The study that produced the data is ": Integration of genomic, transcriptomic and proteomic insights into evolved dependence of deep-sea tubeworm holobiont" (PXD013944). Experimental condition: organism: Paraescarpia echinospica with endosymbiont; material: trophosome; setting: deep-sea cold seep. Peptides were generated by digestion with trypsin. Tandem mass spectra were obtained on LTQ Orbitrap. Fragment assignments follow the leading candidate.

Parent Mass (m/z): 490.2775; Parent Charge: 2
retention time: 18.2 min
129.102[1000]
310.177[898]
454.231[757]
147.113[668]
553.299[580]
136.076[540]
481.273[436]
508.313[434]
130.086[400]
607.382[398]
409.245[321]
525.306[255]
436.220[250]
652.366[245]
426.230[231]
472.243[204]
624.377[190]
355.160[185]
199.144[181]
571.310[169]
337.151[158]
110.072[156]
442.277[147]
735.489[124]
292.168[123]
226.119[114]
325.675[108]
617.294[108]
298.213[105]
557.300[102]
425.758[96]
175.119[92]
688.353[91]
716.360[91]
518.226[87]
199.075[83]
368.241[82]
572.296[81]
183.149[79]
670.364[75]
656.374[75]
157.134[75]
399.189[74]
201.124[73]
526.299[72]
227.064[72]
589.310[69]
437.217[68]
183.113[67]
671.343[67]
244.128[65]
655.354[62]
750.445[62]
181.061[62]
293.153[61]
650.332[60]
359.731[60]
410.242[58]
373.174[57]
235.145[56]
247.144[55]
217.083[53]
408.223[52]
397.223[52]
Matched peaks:
| m/z | ion |
|---|---|
| 147.113 | y1+ |
| 310.177 | y2+ |
| 409.245 | y3+ |
| 508.313 | y4+ |
| 607.382 | y5+ |
| 735.489 | y6+ |
| 368.241 | y6++ |
| 425.758 | y7++ |
| 373.174 | b3+ |
| 472.243 | b4+ |
| 571.310 | b5+ |
| 129.102 | y1-H2O+ |
| 130.086 | y1-NH3+ |
| 292.168 | y2-H2O+ |
| 293.153 | y2-NH3+ |
| 359.731 | y6-NH3++ |
| 227.064 | b2-H2O+ |
| 355.160 | b3-H2O+ |
| 454.231 | b4-H2O+ |
| 553.299 | b5-H2O+ |
| 652.366 | b6-H2O+ |
| 408.223 | b7-H2O++ |
| 217.083 | a2+ |
| 481.273 | precursor-H2O++ |
| 199.144 | internal-VV |
| 244.128 | internal-DK |
| 298.213 | internal-VVV |
| 136.076 | immonium Y |
Ranked matches:
1. EDKVVVYK, probability 99%
Mods: none
Molecular formula: C45H74N10O14
Theoretical neutral mass: 978.5386 Da
Precursor error: +1.9 ppm
Explained intensity: 70%
Cleavages seen: 7 of 7
Measured neutral mass: 978.540 Da
Order not shown by the fragments: none